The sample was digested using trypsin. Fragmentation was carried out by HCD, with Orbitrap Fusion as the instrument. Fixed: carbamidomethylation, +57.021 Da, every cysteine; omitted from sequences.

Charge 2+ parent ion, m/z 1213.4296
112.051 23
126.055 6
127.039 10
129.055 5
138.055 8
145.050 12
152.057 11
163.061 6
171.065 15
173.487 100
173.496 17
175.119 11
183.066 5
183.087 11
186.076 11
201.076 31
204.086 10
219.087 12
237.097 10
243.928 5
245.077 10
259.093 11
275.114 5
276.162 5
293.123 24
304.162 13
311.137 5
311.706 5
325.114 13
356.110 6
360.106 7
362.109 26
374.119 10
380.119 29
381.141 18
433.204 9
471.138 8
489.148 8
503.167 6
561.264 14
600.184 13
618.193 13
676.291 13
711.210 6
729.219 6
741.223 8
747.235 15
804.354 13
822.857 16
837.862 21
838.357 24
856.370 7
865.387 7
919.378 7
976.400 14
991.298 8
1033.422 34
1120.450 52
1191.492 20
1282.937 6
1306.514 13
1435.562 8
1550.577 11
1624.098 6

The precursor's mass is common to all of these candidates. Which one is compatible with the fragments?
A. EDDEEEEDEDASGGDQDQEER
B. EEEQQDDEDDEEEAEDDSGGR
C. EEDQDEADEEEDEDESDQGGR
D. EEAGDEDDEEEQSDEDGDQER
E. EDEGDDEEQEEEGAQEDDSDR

The peptide is EDDEEEEDEDASGGDQDQEER (A). b and y ion matches: 20 for A, 2 for B, 3 for C, 3 for D and 3 for E.

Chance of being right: 99%
Identified fragments: y1+ = 175.119 | y2+ = 304.162 | y3+ = 433.204 | y4+ = 561.264 | y5+ = 676.291 | y6+ = 804.354 | y7+ = 919.378 | y8+ = 976.400 | y9+ = 1033.422 | y10+ = 1120.450 | y11+ = 1191.492 | y12+ = 1306.514 | y13+ = 1435.562 | y14+ = 1550.577 | b2+ = 245.077 | b3+ = 360.106 | b4+ = 489.148 | b5+ = 618.193 | b6+ = 747.235 | b8+ = 991.298 | b4-H2O+ = 471.138 | b5-H2O+ = 600.184 | b6-H2O+ = 729.219 | internal-DEE-H2O = 356.110 | internal-DEE = 374.119 | internal-DEEE = 503.167